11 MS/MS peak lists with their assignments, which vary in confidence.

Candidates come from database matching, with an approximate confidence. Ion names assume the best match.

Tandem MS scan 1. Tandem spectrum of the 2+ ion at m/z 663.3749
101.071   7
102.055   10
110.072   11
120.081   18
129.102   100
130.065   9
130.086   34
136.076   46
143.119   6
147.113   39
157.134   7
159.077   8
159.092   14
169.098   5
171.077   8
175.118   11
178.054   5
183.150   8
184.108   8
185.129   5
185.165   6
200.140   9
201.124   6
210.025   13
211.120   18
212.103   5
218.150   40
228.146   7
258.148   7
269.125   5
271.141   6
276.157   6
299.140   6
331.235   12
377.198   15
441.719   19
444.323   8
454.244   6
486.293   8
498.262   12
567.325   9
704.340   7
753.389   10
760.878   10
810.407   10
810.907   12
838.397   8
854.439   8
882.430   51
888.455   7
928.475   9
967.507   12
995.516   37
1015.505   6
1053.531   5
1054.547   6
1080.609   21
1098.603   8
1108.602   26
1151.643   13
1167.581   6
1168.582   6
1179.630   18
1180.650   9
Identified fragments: 147.113 is y1 +K, 218.150 is y2 +A, 331.235 is y3 +L, 444.323 is y4 +L, 1098.603 is y9, 228.146 is b2 +AR, 454.244 is b4 +PE, 567.325 is b5 +L, 753.389 is b6 +E(+57.02), 377.198 is b6++, 882.430 is b7 +E, 441.719 is b7++, 995.516 is b8 +L, 498.262 is b8++, 1108.602 is b9 +L, 1179.630 is b10 +A, 129.102 is y1-H2O, 130.086 is y1-NH3, 200.140 is y2-H2O, 201.124 is y2-NH3, 211.120 is b2-NH3, 854.439 is a7, 1080.609 is a9, 1151.643 is a10, 157.134 is internal LA-CO, 185.129 is internal LA, 102.055 is imm E
Rank 1: ARPELE(+57.02)ELLAK (75%); anything else (25%)
Observed mass: 1324.735 Da

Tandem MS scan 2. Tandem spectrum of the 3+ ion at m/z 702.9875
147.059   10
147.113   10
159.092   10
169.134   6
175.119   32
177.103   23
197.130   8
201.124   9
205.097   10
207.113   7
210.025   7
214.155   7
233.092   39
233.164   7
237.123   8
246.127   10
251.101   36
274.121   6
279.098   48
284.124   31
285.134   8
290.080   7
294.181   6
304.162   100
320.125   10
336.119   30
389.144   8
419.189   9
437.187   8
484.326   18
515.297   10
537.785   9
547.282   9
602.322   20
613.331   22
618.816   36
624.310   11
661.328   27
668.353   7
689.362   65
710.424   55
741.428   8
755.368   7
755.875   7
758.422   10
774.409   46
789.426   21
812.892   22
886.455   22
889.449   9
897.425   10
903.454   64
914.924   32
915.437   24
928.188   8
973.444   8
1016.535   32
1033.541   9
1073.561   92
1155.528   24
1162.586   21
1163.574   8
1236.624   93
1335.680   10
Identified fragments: 175.119 is y1 +R, 304.162 is y2 +E, 419.189 is y3 +D, 547.282 is y4 +K, 661.328 is y5 +N, 774.409 is y6 +L, 903.454 is y7 +E, 1016.535 is y8 +L, 1073.561 is y9 +G, 1236.624 is y10 +Y, 618.816 is y10++, 1335.680 is y11 +V, 668.353 is y11++, 755.368 is y12++ +C(+71.04), 812.892 is y13++ +D, 914.924 is y15++ +GF, 279.098 is b2 +YD, 336.119 is b3 +G, 251.101 is a2, 177.103 is internal GF-CO, 205.097 is internal GF, 246.127 is internal C(+71.04)V-CO, 274.121 is internal C(+71.04)V, 290.080 is internal DC(+71.04), 320.125 is internal DGF, 437.187 is internal C(+71.04)VY, 755.875 is y12++ isotope
Rank 1: YDGFDC(+71.04)VYGLELNKDER (90%)
Species: Homo sapiens
Observed mass: 2105.941 Da

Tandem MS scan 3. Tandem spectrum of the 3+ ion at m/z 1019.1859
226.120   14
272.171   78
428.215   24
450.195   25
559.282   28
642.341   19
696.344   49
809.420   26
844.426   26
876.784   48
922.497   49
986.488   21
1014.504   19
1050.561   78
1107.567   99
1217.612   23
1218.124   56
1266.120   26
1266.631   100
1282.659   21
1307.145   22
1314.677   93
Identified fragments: 272.171 is y2 +PR, 559.282 is y5 +SAE, 696.344 is y6 +H, 809.420 is y7 +I, 922.497 is y8 +I, 1050.561 is y9 +Q, 1217.612 is y22++, 1266.120 is y23++ +P, 1314.677 is y24++ +P, 428.215 is b4, 226.120 is internal QP, 1218.124 is y22++ isotope
Rank 1: TPTQPPPEPGDLPTIEEALQIIHSAEPR with a sodium ion in place of a proton (+21.982 Da); the site is not settled (40%); anything else (60%)
Observed mass: 3054.536 Da

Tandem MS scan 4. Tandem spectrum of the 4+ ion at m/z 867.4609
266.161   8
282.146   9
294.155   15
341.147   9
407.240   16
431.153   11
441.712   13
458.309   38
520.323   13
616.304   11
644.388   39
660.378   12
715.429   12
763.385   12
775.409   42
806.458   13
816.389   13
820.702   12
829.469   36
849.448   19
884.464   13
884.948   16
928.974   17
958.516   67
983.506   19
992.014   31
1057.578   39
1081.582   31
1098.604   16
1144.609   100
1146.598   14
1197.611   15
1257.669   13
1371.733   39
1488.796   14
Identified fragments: 458.309 is y4, 644.388 is y5 +W, 715.429 is y6 +A, 829.469 is y7 +N, 958.516 is y8 +E, 1057.578 is y9 +V, 1144.609 is y10 +S, 1371.733 is y12 +NL, 294.155 is b2 +H(+57.02)V, 407.240 is b3 +I, 520.323 is b4 +L, 806.458 is b7 +GTQ, 1081.582 is b9 +QF, 775.409 is b13++, 884.464 is b15++ +FA, 992.014 is b17++ +SQ, 660.378 is b6-H2O, 983.506 is b17-NH3++, 266.161 is a2, 341.147 is internal PNE
Rank 1: H(+57.02)VILGTQQFKPNEFASQINLSVENAWGILR (55%); (+57.02)-HVILGTQQFKPNEFASQINLSVENAWGILR (15%); anything else (30%)
Localization is not certain.
Observed mass: 3465.814 Da

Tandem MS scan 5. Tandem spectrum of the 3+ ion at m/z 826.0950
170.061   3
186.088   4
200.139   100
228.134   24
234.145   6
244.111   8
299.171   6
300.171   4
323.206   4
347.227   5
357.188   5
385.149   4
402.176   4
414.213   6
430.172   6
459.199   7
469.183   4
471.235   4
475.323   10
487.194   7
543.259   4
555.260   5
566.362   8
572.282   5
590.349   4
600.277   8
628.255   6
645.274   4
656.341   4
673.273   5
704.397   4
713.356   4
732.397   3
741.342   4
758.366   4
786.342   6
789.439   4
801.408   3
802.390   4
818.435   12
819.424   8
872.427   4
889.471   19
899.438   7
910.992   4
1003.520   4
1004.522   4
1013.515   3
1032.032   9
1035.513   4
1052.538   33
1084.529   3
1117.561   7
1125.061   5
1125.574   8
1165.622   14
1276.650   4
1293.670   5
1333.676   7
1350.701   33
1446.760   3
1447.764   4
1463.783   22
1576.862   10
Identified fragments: 234.145 is y2 +SK, 347.227 is y3 +L, 475.323 is y4 +K, 590.349 is y5 +D, 704.397 is y6 +N, 818.435 is y7 +N, 889.471 is y8 +A, 1052.538 is y9 +Y, 1165.622 is y10 +I, 1293.670 is y11 +Q, 1350.701 is y12 +G, 1463.783 is y13 +L, 732.397 is y13++, 1576.862 is y14 +I, 1003.520 is y18++, 1032.032 is y19++ +G, 1125.061 is y20++ +W, 228.134 is b2 +(+57.02)-GL, 414.213 is b3 +W, 471.235 is b4 +G, 801.408 is y7-NH3, 1035.513 is y9-NH3, 1276.650 is y11-NH3, 1333.676 is y12-NH3, 1446.760 is y13-NH3, 200.139 is a2, 186.088 is internal GQ, 299.171 is internal LGQ, 300.171 is internal LW, 430.172 is internal WGGE, 1447.764 is y13-NH3 isotope
Rank 1: (+57.02)-GLWGGEGWILGQIYANNDKLSK (70%); anything else (30%)
Observed mass: 2475.263 Da

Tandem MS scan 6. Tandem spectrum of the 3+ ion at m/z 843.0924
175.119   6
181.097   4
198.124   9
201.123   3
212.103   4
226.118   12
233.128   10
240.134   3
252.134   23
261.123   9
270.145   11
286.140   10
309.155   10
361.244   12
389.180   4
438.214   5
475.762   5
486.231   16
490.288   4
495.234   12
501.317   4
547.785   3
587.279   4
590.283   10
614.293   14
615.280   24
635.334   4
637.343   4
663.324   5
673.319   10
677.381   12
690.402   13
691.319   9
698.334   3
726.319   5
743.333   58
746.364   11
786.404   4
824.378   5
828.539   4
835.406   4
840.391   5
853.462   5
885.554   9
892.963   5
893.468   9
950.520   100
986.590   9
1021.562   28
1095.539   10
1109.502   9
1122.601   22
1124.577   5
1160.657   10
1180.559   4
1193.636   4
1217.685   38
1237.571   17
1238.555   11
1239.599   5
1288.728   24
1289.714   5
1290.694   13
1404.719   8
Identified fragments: 361.244 is y3 +TLK, 490.288 is y4 +E, 690.402 is y6 +SL, 853.462 is y7 +Y, 950.520 is y8 +P, 475.762 is y8++, 1021.562 is y9 +A, 1122.601 is y10 +T, 1193.636 is y11 +A, 1290.694 is y12 +P, 1404.719 is y14 +GG, 892.963 is y17++ +PPW, 226.118 is b2 +(+57.02)-AP, 486.231 is b4 +PY, 614.293 is b5 +Q, 743.333 is b6 +E, 840.391 is b7 +P, 1237.571 is b11, 637.343 is y12-NH3++, 726.319 is b6-NH3, 198.124 is a2, 201.123 is internal SL, 212.103 is internal GGP, 233.128 is internal PY-CO, 252.134 is internal PAT-H2O, 261.123 is internal PY, 270.145 is internal PAT, 389.180 is internal PYQ, 438.214 is internal PPWG, 495.234 is internal PPWGG, 590.283 is internal PYSLE, 615.280 is internal PPYQE, 893.468 is y17++ isotope
Rank 1: (+57.02)-APPYQEPPWGGPATAPYSLETLK (75%); anything else (25%)
Observed mass: 2526.255 Da

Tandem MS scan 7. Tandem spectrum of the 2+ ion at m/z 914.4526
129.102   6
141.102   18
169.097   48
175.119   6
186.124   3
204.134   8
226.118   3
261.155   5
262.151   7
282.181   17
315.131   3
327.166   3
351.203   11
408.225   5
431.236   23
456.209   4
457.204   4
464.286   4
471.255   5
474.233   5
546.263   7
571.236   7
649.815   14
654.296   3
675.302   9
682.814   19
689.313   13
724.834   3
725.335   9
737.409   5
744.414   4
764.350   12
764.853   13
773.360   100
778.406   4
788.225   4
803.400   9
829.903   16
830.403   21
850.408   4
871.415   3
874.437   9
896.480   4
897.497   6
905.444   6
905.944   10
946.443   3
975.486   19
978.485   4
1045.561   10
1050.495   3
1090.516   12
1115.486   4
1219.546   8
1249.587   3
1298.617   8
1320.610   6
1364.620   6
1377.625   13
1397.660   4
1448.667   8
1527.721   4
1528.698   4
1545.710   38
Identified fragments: 175.119 is y1 +R, 431.236 is y4 +AAN, 546.263 is y5 +D, 675.302 is y6 +E, 803.400 is y7 +K, 874.437 is y8 +A, 975.486 is y9 +T, 1090.516 is y10 +D, 1219.546 is y11 +E, 1320.610 is y12 +T, 1377.625 is y13 +G, 689.313 is y13++, 1448.667 is y14 +A, 724.834 is y14++, 1545.710 is y15 +P, 773.360 is y15++, 829.903 is y16++ +L, 169.097 is b2 +PA, 282.181 is b3 +L, 1528.698 is y15-NH3, 764.350 is y15-H2O++, 764.853 is y15-NH3++, 141.102 is a2, 226.118 is internal PAG, 327.166 is internal PAGT, 456.209 is internal PAGTE, 571.236 is internal PAGTED, 725.335 is y14++ isotope, 830.403 is y16++ isotope
Rank 1: PALPAGTEDTAKEDAANR picked at isotope +1 (90%)
Observed mass: 1826.891 Da (M+1 peak)

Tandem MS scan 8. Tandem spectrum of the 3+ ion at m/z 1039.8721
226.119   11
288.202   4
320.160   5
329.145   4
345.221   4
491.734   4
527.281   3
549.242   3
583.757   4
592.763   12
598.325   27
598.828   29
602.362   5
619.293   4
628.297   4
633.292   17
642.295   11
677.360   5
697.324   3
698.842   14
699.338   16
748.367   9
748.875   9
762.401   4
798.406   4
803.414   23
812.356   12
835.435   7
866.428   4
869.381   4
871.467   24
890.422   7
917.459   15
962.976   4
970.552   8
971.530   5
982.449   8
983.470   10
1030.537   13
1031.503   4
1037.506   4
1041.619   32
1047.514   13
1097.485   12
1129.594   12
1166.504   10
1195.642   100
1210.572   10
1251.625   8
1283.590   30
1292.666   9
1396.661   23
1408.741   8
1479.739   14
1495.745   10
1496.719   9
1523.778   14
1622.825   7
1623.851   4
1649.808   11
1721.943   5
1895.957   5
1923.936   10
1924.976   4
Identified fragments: 602.362 is y4, 871.467 is y7 +GPD, 1195.642 is y10 +PQV, 598.325 is y10++, 1408.741 is y12 +NV, 1523.778 is y13 +D, 762.401 is y13++, 1622.825 is y14 +V, 1721.943 is y15 +V, 697.324 is b6, 812.356 is b7 +D, 869.381 is b8 +G, 982.449 is b9 +I, 491.734 is b9++, 1097.485 is b10 +D, 549.242 is b10++, 592.763 is b11++ +S, 1283.590 is b12 +V, 642.295 is b12++, 1396.661 is b13 +I, 698.842 is b13++, 1495.745 is b14 +V, 748.367 is b14++, 803.414 is y14-NH3++, 1166.504 is b11-H2O, 583.757 is b11-H2O++, 633.292 is b12-H2O++, 226.119 is internal PQ, 329.145 is internal QEA, 598.828 is y10++ isotope, 699.338 is b13++ isotope, 748.875 is b14++ isotope
Rank 1: DRPQEADGIDSVIVVDNVPQVGPDRLE(+57.02)K (60%); DRPQEADGIDSVIVVDNVPQVGPDRLEK(+57.02) (5%); anything else (35%)
Localization is not certain.
Observed mass: 3116.594 Da

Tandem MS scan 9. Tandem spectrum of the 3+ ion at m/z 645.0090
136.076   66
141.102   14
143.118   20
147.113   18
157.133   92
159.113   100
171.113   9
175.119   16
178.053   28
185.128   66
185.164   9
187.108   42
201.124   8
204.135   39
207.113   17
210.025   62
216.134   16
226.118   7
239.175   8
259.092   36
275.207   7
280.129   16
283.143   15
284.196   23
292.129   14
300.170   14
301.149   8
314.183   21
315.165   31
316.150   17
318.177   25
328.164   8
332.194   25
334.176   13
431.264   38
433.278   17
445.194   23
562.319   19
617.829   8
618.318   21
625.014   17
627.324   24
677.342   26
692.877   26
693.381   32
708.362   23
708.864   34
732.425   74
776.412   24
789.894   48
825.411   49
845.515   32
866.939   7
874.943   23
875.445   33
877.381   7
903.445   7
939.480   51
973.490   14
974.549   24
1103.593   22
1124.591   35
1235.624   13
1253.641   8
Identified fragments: 147.113 is y1 +K, 275.207 is y2 +K, 433.278 is y4 +AS, 562.319 is y5 +E, 677.342 is y6 +D, 776.412 is y7 +V, 939.480 is y8 +Y, 1124.591 is y9 +K(+57.02), 708.362 is y11++ +YQ, 789.894 is y12++ +Y, 825.411 is y13++ +A, 874.943 is y14++ +V, 185.128 is b2 +AL, 284.196 is b3 +V, 1235.624 is y10-NH3, 617.829 is y10-H2O++, 618.318 is y10-NH3++, 157.133 is a2, 334.176 is internal VAY, 136.076 is imm Y, 708.864 is y11++ isotope, 875.445 is y14++ isotope
Rank 1: ALVAYYQK(+57.02)YVDEASKK (90%)
Species: Homo sapiens
Observed mass: 1932.005 Da

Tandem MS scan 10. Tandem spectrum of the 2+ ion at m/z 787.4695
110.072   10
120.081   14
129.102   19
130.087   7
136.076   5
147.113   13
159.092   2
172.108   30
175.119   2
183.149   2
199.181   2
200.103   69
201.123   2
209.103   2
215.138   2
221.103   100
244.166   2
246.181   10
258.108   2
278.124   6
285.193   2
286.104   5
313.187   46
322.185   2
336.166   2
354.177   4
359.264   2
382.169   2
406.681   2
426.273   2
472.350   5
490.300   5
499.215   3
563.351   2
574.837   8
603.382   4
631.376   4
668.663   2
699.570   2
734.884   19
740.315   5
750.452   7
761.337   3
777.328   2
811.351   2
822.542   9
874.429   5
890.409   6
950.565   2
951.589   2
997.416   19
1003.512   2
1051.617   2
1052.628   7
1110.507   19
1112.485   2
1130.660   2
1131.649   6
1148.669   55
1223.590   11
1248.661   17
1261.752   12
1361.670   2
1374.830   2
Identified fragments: 147.113 is y1 +K, 490.300 is y4 +TNK, 603.382 is y5 +L, 750.452 is y6 +F, 950.565 is y8 +SI, 1051.617 is y9 +T, 1148.669 is y10 +P, 574.837 is y10++, 1261.752 is y11 +L, 631.376 is y11++, 1374.830 is y12 +I, 200.103 is b2 +(+57.02)-AA, 313.187 is b3 +I, 426.273 is b4 +L, 129.102 is y1-H2O, 130.087 is y1-NH3, 1130.660 is y10-H2O, 1131.649 is y10-NH3, 172.108 is a2, 285.193 is a3, 201.123 is internal SI, 215.138 is internal LT, 120.081 is imm F
Rank 1: (+57.02)-AAILPTSIFLTNKK (70%); anything else (30%)
Observed mass: 1572.924 Da

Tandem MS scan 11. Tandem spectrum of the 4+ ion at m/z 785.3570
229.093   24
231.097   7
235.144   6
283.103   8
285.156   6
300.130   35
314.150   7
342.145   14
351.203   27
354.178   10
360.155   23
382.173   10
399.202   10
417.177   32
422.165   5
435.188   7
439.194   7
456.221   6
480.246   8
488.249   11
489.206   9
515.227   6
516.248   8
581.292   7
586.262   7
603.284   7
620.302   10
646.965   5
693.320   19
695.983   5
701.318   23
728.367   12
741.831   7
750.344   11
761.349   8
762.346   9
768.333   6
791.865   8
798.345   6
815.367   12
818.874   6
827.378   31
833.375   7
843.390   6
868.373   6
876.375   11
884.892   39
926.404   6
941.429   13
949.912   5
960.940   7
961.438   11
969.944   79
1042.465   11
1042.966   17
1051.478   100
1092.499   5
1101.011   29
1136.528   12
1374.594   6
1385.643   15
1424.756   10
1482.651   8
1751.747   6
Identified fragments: -
Rank 1: unidentified
Observed mass: 3137.399 Da

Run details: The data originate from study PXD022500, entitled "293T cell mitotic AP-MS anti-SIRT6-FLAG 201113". The biological material was derived from Homo sapiens. Conditions of this sample: strain: HEK293T; material: cells; treatment: paclitaxel (mitotic arrest); time: mitosis; medium: DMEM with 10% fetal bovine serum; extract: anti-FLAG immunoprecipitation, in-gel digest. Digestion: trypsin. The spectra come from Q Exactive HF, and fragmentation was by HCD.